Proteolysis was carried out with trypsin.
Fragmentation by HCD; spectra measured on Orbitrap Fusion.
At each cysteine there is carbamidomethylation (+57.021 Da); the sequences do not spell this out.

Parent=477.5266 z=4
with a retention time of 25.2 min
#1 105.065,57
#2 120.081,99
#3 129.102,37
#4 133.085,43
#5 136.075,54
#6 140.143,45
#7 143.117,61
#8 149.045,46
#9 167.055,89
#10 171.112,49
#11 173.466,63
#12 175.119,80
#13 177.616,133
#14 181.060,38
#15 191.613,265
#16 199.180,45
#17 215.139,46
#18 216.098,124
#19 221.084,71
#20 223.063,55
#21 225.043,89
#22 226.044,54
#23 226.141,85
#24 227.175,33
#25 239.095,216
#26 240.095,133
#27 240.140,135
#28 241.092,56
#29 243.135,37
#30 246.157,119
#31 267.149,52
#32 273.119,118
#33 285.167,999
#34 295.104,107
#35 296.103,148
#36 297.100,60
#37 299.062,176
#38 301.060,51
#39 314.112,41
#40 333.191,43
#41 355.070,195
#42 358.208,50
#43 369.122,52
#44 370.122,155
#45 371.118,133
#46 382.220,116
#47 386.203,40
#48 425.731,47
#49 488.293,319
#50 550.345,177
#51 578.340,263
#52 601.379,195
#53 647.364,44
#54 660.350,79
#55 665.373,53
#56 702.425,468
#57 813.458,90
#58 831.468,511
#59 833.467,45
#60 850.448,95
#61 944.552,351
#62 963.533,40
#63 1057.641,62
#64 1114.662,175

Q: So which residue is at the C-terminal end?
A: R, that is, arginine.

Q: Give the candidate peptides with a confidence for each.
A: RQPPVSQGLLETLK[GG]AR (high)

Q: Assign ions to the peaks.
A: 175.119 = y_1 | 246.157 = y_2 | 488.293 = y_3 | 601.379 = y_4 | 702.425 = y_5 | 831.468 = y_6 | 944.552 = y_7 | 1057.641 = y_8 | 1114.662 = y_9 | 285.167 = b_2 | 382.220 = b_3 | 191.613 = b_3^2 | 240.140 = b_4^2 | 578.340 = b_5 | 665.373 = b_6 | 333.191 = b_6^2 | 850.448 = b_8 | 425.731 = b_8^2 | 963.533 = b_9 | 813.458 = y_6-H2O | 647.364 = b_6-H2O | 550.345 = a_5 | 143.117 = internal GL-CO | 171.112 = internal GL | 199.180 = internal LL-CO | 215.139 = internal TL | 216.098 = internal SQ | 227.175 = internal LL | 243.135 = internal LE | 273.119 = internal SQG | 386.203 = internal SQGL

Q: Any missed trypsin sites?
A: Uncut after R1; total 1.